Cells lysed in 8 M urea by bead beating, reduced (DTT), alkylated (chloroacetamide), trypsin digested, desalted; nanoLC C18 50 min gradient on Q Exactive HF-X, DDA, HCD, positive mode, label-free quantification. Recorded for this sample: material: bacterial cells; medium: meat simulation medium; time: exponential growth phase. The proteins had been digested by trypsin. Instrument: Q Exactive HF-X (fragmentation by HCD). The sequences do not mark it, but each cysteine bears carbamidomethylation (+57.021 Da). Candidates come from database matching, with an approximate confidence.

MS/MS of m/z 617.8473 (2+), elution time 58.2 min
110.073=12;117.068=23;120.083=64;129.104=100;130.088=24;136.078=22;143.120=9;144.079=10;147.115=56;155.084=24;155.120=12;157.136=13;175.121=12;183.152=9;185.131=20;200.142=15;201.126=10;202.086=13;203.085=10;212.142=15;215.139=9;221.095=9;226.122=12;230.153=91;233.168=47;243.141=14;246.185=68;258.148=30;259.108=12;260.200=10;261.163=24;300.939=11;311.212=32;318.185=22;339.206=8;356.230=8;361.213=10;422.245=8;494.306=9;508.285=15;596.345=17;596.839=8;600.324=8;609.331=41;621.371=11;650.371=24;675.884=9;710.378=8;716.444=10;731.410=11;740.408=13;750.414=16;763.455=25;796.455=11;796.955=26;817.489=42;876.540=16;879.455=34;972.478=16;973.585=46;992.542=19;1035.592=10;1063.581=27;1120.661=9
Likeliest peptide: [+43.0058]-KAIEEIFDVK
Confidence in the match: probable, 90%
Modified residues: carbamylation on the N-terminus; Calculated mass: 1233.6605 Da; Mass error: +15.8 ppm; Matched intensity: 39%; Backbone bonds with an ion: 9 of 9; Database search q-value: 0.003; Order not fixed by the main ion series: none
Annotated peaks:
m/z 120.083: immonium F
m/z 129.104: y(1)-H2O+
m/z 130.088: y(1)-NH3+
m/z 147.115: y(1)+
m/z 226.122: b(2)-NH3+
m/z 246.185: y(2)+
m/z 339.206: b(3)-NH3+
m/z 356.230: b(3)+
m/z 361.213: y(3)+
m/z 508.285: y(4)+
m/z 609.331: p-NH3++
m/z 621.371: y(5)+
m/z 710.378: b(6)-NH3+
m/z 750.414: y(6)+
m/z 879.455: y(7)+
m/z 972.478: b(8)-NH3+
m/z 992.542: y(8)+
m/z 1063.581: y(9)+